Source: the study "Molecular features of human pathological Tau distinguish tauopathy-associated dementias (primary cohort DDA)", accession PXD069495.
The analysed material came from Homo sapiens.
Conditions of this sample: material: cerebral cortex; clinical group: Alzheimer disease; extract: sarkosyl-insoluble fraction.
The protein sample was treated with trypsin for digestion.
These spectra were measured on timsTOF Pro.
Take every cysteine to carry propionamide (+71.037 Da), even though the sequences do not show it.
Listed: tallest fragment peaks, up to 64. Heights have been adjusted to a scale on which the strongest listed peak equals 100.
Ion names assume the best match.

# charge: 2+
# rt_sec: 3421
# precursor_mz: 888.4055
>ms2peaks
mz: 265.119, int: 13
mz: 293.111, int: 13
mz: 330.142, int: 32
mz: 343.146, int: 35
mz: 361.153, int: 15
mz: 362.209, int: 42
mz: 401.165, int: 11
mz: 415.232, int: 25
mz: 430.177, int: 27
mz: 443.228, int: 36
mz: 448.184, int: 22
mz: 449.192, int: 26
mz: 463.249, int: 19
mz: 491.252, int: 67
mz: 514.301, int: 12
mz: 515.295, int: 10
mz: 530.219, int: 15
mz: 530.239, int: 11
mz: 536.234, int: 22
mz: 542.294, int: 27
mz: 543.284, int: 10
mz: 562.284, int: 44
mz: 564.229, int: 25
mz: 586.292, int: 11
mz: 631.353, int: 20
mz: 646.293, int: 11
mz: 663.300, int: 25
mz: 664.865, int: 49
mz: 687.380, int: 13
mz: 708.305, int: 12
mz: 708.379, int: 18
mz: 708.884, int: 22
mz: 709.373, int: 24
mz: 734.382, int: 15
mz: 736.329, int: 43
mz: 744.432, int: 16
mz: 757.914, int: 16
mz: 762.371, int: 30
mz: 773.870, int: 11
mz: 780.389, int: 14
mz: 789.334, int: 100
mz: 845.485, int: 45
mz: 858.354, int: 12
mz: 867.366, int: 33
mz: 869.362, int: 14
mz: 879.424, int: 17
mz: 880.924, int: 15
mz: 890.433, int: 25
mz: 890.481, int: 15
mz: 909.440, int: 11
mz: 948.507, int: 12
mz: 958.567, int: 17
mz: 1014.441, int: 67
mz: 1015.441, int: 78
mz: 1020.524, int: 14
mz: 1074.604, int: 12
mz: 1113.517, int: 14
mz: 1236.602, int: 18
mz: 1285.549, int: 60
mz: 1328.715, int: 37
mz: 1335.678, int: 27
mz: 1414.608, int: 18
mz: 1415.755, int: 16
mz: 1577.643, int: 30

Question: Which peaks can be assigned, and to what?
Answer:
362.209: b3
401.165: EN(+0.98)GV internal
491.252: b4
562.284: y6
663.300: b6
736.329: y7
762.371: b7
789.334: y14 2+
867.366: y8
909.440: b8
1014.441: y9
1015.441: y9 M+1
1113.517: y10
1285.549: b11
1414.608: b12
1577.643: y14

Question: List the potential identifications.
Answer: VVYEN(+0.98)GVFMCAEGTGK [95%]

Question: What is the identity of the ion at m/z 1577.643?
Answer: Ion: y14. m/z: 1577.643. Corresponds to the last 14 residues (YENGVFMCAEGTGK), charge 1+.

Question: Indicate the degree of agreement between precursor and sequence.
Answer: The calculated m/z equals 888.4026; accordingly, the error equals +3.3 ppm.